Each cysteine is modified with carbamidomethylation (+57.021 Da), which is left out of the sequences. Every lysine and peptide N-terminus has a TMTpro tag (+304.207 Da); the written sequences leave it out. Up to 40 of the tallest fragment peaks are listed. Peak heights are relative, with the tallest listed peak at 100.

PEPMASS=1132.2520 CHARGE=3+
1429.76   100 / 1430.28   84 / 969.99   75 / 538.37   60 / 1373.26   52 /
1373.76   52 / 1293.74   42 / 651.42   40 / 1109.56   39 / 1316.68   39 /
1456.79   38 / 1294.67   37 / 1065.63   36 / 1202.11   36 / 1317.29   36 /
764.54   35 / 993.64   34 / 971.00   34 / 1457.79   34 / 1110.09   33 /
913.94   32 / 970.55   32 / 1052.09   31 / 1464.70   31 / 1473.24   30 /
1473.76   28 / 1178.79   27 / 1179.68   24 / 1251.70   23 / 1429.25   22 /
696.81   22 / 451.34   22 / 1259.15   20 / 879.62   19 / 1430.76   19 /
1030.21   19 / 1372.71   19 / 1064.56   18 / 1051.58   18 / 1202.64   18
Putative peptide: YHFEALADTGISSELYDNANDLLSK, probability 0.99
Mods: only the fixed ones
Molecular formula: C139[13C]14H234N32[15N]4O50
Calculated monoisotopic mass: 3393.7226 Da
Mass error: +3.4 ppm
Share of listed intensity explained: 49%
Stretches of unproven order: H2-L6, A7-D8, T9-E14
Matched peaks: y1 = 451.34; y2 = 538.37; y3 = 651.42; y4 = 764.54; y5 = 879.62; b14^2 = 913.94; b15^2 = 969.99; y6 = 993.64; b16^2 = 1051.58; y7 = 1064.56; b6 = 1065.63; y8 = 1178.79; y8 M+1 = 1179.68; b8 = 1251.70; y9 = 1293.74; y9 M+1 = 1294.67; b22^2 = 1372.71; b23^2 = 1429.25; y10 = 1456.79; y10 M+1 = 1457.79; y24^2 = 1464.70

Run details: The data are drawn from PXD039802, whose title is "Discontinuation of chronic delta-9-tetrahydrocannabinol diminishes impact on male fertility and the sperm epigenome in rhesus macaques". The sample derives from Macaca mulatta. The sample: run type: fraction series; material: seminal fluid; mixed conditions: pre-THC, moderate THC, heavy THC and post-discontinuation samples plus pooled reference. The peptides result from digestion with trypsin. MS used: Orbitrap Fusion. Expect fragment mass errors of up to 0.5 m/z.